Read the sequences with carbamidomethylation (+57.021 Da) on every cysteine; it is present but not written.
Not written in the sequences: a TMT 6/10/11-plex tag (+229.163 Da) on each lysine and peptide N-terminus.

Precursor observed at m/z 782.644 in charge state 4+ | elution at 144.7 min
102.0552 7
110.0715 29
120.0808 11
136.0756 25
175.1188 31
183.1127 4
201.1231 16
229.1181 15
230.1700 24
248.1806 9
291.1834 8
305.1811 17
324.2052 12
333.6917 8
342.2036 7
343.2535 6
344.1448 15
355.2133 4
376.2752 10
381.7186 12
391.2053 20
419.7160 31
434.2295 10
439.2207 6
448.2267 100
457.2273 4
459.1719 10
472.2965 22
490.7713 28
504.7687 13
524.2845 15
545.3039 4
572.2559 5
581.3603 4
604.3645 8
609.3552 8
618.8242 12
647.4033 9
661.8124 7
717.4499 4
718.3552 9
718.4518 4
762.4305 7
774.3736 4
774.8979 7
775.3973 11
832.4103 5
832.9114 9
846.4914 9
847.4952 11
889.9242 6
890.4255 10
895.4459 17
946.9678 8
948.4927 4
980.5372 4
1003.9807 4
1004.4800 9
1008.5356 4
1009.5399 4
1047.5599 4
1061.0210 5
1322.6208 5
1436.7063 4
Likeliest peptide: LEHGDGGILDLDDILCDVADDKDR - 99%
Species: Mus musculus | Neutral mass: 3126.547 Da | Stretches of unproven order: C16-D17, A19-D20, K22-D23
Peak assignments:
mz,ion
102.0552,imm(E)
110.0715,imm(H)
175.1188,y1
201.1231,LD-CO internal
229.1181,LD internal
230.1700,cleaved tag
305.1811,b3++
324.2052,y3++
333.6917,b4++
342.2036,ILD internal
343.2535,b1
344.1448,DLD internal
381.7186,y4++
391.2053,b5++
419.7160,b6++
439.2207,b7-H2O++
448.2267,b7++
457.2273,LDLD internal
459.1719,DLDD internal
472.2965,b2
504.7687,b8++
524.2845,y7++
581.3603,a3
609.3552,b3
618.8242,b10++
647.4033,y3
661.8124,y9++
718.3552,y10++
762.4305,y4
774.8979,y11++
775.3973,y11++ M+1
832.4103,y12++
832.9114,y12++ M+1
889.9242,y13++
890.4255,y13++ M+1
895.4459,b7
948.4927,y6
980.5372,a8
1003.9807,y15++
1004.4800,y15++ M+1
1008.5356,b8
1009.5399,b8 M+1
1047.5599,y7
1322.6208,y9

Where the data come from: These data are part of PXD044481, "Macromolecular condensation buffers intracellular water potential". Species: Mus musculus. Experimental condition: material: primary lung fibroblasts; tmt channels: control, hypoosmotic, hyperosmotic, low temperature, high temperature (duplicates) mixed in one run. The proteins had been digested by trypsin. MS2 spectra: HCD, acquired on Q Exactive.